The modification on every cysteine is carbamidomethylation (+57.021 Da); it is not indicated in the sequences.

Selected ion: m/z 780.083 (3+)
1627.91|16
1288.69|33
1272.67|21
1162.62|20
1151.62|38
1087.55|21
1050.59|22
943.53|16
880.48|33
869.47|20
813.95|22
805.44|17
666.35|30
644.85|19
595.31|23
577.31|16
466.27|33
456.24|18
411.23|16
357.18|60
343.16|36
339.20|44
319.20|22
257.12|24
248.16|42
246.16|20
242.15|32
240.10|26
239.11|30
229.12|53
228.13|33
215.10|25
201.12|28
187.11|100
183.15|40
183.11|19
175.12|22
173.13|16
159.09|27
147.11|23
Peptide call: GALDVQQPIQHTGLTLAEFATK, probability 0.99
PTMs: none; Theoretical neutral mass: 2337.2329 Da; Intensity explained: 78%; Bond coverage: 14 of 21; Observed mass: 2337.227 Da
Ion assignments: [(147.11, "y1"), (187.11, "internal DV-28"), (201.12, "internal LD-28"), (215.10, "internal DV"), (228.13, "internal VQ"), (229.12, "internal LD"), (239.11, "internal HT"), (242.15, "b3"), (248.16, "y2"), (257.12, "internal QQ"), (319.20, "y3"), (339.20, "internal QPI"), (343.16, "internal DVQ"), (357.18, "b4"), (456.24, "b5"), (466.27, "y4"), (577.31, "internal PIQHT"), (595.31, "y5"), (644.85, "y12^2+"), (666.35, "y6"), (805.44, "y15-17^2+"), (813.95, "y15^2+"), (869.47, "y16-17^2+"), (880.48, "y8"), (1050.59, "y10"), (1087.55, "b21-18^2+"), (1151.62, "y11"), (1288.69, "y12")]

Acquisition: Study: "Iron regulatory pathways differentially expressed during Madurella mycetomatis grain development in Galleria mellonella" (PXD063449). The sample was taken from Madurella mycetomatis. Experimental condition: strain: MM55; material: mycelia; treatment: iron limitation; time: 7 days; medium: iron-deplete yeast nitrogen base with glucose and glutamine, pH 6.5; extract: SDS lysate, FASP tryptic digest. Enzyme used for proteolysis: trypsin. Instrument and fragmentation method: Q Exactive, HCD.